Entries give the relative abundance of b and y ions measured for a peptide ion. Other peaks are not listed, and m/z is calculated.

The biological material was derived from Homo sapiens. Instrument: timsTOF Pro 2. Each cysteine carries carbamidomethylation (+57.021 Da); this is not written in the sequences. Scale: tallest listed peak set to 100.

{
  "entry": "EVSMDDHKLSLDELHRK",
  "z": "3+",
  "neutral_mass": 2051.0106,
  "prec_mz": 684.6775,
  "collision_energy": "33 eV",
  "ions": {"303.214": [75, "y2"],"316.150": [18, "b3"],"399.217": [49, "y6++"],"440.273": [20, "y3"],"455.759": [57, "y7++"],"499.275": [16, "y8++"],"553.357": [56, "y4"],"555.817": [10, "y9++"],"619.864": [7, "y10++"],"682.399": [46, "y5"],"688.394": [37, "y11++"],"745.907": [70, "y12++"],"797.426": [50, "y6"],"803.421": [26, "y13++"],"814.304": [7, "b7"],"868.941": [36, "y14++"],"910.510": [52, "y7"],"912.457": [100, "y15++"],"953.460": [34, "b16++"],"961.991": [16, "y16++"],"997.543": [9, "y8"],"1110.627": [23, "y9"],"1238.722": [28, "y10"]}
}

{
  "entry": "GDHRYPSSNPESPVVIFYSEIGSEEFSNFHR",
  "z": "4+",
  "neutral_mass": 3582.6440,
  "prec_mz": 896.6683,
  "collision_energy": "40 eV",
  "ions": {"312.178": [18, "y2"],"459.246": [35, "y3"],"466.216": [32, "b4"],"507.723": [98, "b9++"],"556.249": [47, "b10++"],"573.289": [25, "y4"],"576.757": [31, "y9++"],"605.268": [16, "y10++"],"620.771": [96, "b11++"],"660.321": [8, "y5"],"661.810": [21, "y11++"],"664.287": [100, "b12++"],"726.332": [34, "b6"],"762.347": [36, "b14++"],"811.882": [23, "b15++"],"851.379": [8, "y14++"],"868.424": [46, "b16++"],"924.913": [27, "y15++"],"936.432": [8, "y7"],"941.958": [50, "b17++"],"981.455": [40, "y16++"],"1014.439": [31, "b9"],"1023.489": [17, "b18++"],"1030.989": [18, "y17++"],"1065.475": [30, "y8"],"1080.523": [17, "y18++"],"1129.050": [12, "y19++"],"1131.527": [41, "b20++"],"1152.507": [37, "y9"],"1172.566": [18, "y20++"],"1209.528": [35, "y10"],"1240.534": [48, "b11"],"1285.614": [18, "y22++"],"1322.612": [10, "y11"],"1324.617": [11, "b24++"],"1327.566": [10, "b12"],"1451.655": [9, "y12"]}
}

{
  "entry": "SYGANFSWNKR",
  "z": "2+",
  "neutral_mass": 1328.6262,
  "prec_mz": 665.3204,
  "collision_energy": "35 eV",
  "ions": {"308.124": [98, "b3"],"379.161": [48, "b4"],"417.257": [100, "y3"],"493.204": [36, "b5"],"603.336": [31, "y4"],"690.368": [97, "y5"],"837.437": [49, "y6"],"951.480": [84, "y7"],"1022.517": [18, "y8"],"1079.538": [96, "y9"]}
}

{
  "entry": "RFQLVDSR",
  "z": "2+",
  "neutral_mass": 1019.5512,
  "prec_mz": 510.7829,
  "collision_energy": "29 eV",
  "ions": {"262.151": [78, "y2"],"377.178": [13, "y3"],"432.235": [15, "b3"],"476.246": [10, "y4"],"545.319": [36, "b4"],"589.330": [31, "y5"],"644.388": [17, "b5"],"717.389": [10, "y6"],"759.415": [100, "b6"],"846.447": [19, "b7"],"864.457": [28, "y7"]}
}

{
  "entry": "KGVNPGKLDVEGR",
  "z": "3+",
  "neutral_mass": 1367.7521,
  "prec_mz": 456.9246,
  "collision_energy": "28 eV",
  "ions": {"232.140": [51, "y2"],"285.192": [26, "b3"],"361.183": [100, "y3"],"460.251": [54, "y4"],"485.769": [26, "y9++"],"496.288": [10, "b5"],"542.791": [25, "y10++"],"569.317": [57, "b11++"],"575.278": [72, "y5"],"620.836": [38, "y12++"],"681.404": [36, "b7"],"688.362": [36, "y6"],"816.457": [27, "y7"],"873.479": [22, "y8"],"970.532": [21, "y9"]}
}

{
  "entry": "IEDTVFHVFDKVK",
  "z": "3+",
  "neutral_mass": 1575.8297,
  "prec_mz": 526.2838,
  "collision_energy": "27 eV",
  "ions": {"374.276": [48, "y3"],"489.303": [96, "y4"],"610.345": [100, "y10++"],"636.372": [69, "y5"],"667.859": [87, "y11++"],"705.345": [20, "b6"],"732.380": [63, "y12++"],"735.440": [19, "y6"],"872.499": [19, "y7"],"1019.567": [48, "y8"]}
}

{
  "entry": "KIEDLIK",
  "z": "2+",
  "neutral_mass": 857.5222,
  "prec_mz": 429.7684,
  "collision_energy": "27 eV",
  "ions": {"242.186": [41, "b2"],"260.197": [52, "y2"],"371.229": [66, "b3"],"373.281": [51, "y3"],"486.256": [11, "b4"],"488.308": [92, "y4"],"599.340": [34, "b5"],"617.350": [71, "y5"],"730.435": [100, "y6"]}
}

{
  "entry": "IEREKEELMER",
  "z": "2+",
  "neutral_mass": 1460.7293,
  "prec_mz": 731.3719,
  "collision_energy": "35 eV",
  "ions": {"399.235": [75, "b3"],"435.202": [19, "y3"],"528.278": [71, "b4"],"548.286": [41, "y4"],"677.329": [98, "y5"],"785.415": [54, "b6"],"806.371": [59, "y6"],"914.458": [17, "b7"],"1027.542": [100, "b8"],"1063.509": [78, "y8"],"1287.625": [73, "b10"]}
}